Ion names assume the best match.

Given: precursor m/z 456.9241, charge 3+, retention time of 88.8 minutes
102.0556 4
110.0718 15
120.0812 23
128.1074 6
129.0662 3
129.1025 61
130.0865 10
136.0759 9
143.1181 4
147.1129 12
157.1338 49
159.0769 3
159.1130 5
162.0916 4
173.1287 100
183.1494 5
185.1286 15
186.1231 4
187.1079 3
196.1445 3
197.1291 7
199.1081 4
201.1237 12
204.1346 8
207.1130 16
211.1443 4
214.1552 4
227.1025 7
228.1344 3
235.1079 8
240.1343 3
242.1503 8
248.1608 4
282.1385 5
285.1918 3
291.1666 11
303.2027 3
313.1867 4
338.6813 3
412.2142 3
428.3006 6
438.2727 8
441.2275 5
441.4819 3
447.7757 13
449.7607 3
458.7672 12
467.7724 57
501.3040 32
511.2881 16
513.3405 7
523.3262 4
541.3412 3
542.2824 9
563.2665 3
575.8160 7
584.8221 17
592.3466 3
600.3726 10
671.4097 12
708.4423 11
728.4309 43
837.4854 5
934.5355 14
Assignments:
147.1129	y1 +K
248.1608	y2 +T
523.3262	y4 +FK
708.4423	y6 +GK
837.4854	y7 +E
934.5355	y8 +P
467.7724	y8^2
511.2881	y9^2 +S
584.8221	y10^2 +F
201.1237	b2 +SI
129.1025	y1-18
130.0865	y1-17
458.7672	y8-18^2
575.8160	y10-18^2
173.1287	a2
186.1231	internal GK
199.1081	internal PE-28
207.1130	internal FS-28
227.1025	internal PE
235.1079	internal FS
102.0556	Imm-E
120.0812	Imm-F
Match: SIFSPEGKFKTK (confident, 99%)
Mods: none
Molecular formula: C64H101N15O18
Calculated mass: 1367.7449 Da
Precursor error: +4.1 ppm
Explained intensity: 54%
Bond coverage: 8 of 11
Species: Homo sapiens

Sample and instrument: This sample is of Homo sapiens origin. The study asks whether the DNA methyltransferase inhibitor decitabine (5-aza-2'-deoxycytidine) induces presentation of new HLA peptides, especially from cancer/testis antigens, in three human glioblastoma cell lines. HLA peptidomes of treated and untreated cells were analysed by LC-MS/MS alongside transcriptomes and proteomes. The sample: material: glioblastoma cell line cells. The fragments were produced by HCD.